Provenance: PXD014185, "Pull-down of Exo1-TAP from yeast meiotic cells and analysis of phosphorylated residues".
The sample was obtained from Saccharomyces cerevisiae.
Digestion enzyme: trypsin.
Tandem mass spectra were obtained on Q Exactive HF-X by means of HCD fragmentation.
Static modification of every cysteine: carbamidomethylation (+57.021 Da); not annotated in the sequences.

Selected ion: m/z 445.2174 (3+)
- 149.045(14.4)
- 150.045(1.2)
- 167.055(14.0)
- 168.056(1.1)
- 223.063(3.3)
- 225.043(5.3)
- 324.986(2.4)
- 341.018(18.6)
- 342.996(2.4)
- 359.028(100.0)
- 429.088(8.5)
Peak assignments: none
Peptide call: AGDSYIENHSLK (60%); or something unlisted (40%)